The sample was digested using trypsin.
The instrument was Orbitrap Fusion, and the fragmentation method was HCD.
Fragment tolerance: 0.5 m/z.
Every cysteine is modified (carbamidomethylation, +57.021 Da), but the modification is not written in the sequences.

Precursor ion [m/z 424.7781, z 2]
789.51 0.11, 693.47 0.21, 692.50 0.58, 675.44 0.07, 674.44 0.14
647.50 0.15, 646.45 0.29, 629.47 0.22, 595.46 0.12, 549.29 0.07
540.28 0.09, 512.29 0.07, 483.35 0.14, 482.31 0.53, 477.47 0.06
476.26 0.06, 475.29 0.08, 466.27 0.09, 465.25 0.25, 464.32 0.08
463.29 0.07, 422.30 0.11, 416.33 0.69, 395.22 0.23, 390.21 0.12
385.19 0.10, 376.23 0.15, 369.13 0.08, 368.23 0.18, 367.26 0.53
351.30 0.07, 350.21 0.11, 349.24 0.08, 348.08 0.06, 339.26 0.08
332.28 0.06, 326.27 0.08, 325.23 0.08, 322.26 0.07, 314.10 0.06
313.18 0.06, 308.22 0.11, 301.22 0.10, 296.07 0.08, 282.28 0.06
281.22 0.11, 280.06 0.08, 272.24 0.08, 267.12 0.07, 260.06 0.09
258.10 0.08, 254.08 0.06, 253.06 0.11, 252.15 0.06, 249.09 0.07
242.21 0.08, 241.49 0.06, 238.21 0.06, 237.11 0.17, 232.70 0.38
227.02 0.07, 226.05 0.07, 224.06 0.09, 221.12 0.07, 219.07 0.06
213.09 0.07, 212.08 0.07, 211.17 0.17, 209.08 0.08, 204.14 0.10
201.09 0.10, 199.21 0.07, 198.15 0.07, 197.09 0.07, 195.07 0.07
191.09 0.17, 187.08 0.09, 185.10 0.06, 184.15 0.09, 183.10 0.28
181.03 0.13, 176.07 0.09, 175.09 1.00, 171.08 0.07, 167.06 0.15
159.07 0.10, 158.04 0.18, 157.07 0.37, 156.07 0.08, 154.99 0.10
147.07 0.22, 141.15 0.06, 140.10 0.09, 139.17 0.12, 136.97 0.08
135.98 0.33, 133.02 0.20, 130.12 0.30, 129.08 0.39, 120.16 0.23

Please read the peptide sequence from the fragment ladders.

At charge 2+, a precursor m/z of 424.7781 gives a neutral mass of 847.542 Da.

In the y series, reading runs from the C-terminus and begins at water plus a proton (19.018):
y1 175.09: +156.07 = R
y3 385.19: +210.10 = a gap (could be L/I + P, in either order)
y4 482.31: +97.12 = P
y5 595.46: +113.15 = L/I
y6 692.50: +97.04 = P
Taking the last y ion from MH+ leaves 156.05 = R

b series read N-terminus first; origin at a proton (1.007):
b? 367.26: +366.25 = an unassigned stretch
b? 464.32: +97.06 = P
b? 674.44: +210.12 = a gap (could be L/I + P, in either order)
Final b -> MH+ less water: 156.10 = R

The steps fix RPLP[210.12 Da]R, where a mass stands for residues that they leave open. Read L as L or I.

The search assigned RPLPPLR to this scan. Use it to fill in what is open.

- PL: calculated 210.137, observed 210.12
The peptide's calculated mass is 847.539 Da.

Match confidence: very high
Annotated peaks: 175.09 = y1; 385.19 = y3; 482.31 = y4; 595.46 = y5; 692.50 = y6; 367.26 = b3; 464.32 = b4; 232.70 = b4 2+; 674.44 = b6; 157.07 = y1-H2O; 237.11 = b2-NH3; 349.24 = b3-H2O; 350.21 = b3-NH3; 129.08 = a1; 339.26 = a3; 368.23 = b3 13C; 483.35 = y4 13C; 693.47 = y6 13C